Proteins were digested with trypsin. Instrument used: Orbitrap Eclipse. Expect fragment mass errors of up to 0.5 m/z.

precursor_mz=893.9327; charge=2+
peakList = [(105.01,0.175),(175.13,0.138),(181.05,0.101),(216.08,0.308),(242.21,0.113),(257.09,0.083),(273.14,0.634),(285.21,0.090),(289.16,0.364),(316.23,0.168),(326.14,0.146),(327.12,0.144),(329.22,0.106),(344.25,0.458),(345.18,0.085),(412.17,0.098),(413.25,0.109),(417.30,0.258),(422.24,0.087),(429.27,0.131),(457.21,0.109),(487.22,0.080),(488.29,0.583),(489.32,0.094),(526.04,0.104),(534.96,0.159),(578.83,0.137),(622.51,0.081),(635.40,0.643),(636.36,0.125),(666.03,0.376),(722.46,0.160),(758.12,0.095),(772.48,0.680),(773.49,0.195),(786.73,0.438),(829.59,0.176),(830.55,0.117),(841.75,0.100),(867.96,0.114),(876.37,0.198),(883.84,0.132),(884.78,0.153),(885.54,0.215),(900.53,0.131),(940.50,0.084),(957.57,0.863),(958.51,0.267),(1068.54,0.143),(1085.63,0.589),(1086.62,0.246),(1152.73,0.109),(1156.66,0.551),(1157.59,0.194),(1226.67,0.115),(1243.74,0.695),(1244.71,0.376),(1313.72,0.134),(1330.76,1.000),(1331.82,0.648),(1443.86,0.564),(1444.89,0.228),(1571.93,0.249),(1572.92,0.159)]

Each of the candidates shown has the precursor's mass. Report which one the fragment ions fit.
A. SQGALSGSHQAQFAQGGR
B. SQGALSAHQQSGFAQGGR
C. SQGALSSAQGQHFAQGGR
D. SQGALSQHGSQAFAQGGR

The answer is C, SQGALSSAQGQHFAQGGR. b and y ion matches: 20 for A, 19 for B, 26 for C and 20 for D.

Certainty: 99%
Annotation: 1330.76 [y13], 957.57 [y9], 1243.74 [y12], 772.48 [y7], 1331.82 [y13 isotope], 635.40 [y6], 273.14 [b3], 1085.63 [y10], 488.29 [y5], 1443.86 [y14], 1156.66 [y11], 344.25 [b4], 786.73 [y16^2], 666.03 [y13^2], 1244.71 [y12 isotope], 289.16 [y3], 216.08 [b2], 958.51 [y9 isotope], 417.30 [y4], 1571.93 [y16], 1086.62 [y10 isotope], 1444.89 [y14 isotope], 773.49 [y7 isotope], 1157.59 [y11 isotope], 316.23 [a4], 722.46 [y14^2], 1572.92 [y16 isotope], 326.14 [b4-H2O], 1068.54 [y10-NH3], 175.13 [y1], 578.83 [y11^2], 1313.72 [y13-NH3], 900.53 [y8], 429.27 [a5], 636.36 [y6 isotope], 1226.67 [y12-NH3], 457.21 [b5], 1152.73 [b12], 758.12 [y15^2], 489.32 [y5 isotope], 940.50 [y9-NH3], 622.51 [y12^2]